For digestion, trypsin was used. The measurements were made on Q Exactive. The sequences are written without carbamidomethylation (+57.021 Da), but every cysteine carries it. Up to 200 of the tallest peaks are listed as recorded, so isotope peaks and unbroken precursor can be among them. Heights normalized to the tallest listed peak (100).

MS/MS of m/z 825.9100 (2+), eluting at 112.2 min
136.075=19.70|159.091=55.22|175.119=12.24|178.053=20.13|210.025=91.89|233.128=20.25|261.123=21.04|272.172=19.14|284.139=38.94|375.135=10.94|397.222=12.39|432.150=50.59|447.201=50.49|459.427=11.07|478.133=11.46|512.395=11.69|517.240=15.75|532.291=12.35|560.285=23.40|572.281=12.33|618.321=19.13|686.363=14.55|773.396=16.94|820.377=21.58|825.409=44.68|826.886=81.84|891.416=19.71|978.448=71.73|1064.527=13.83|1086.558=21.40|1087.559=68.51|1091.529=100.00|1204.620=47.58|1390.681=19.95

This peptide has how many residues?
A total of 14 residues.

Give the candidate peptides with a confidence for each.
YPWIISASDDQTVR - 99%

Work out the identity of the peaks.
1091.53  y10
978.45  y9
159.09  imm(W)
447.20  b3
1204.62  y11
284.14  internal-PW
560.29  b4
820.38  y7
261.12  b2
233.13  a2
1390.68  y12
891.42  y8
136.08  imm(Y)
618.32  y5
397.22  internal-PWI
532.29  a4
175.12  y1

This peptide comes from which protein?
Coatomer subunit alpha (copa-1, Q9N4H7), residues 107 to 120.

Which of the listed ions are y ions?
y1, y5, y7, y8, y9, y10, y11 and y12.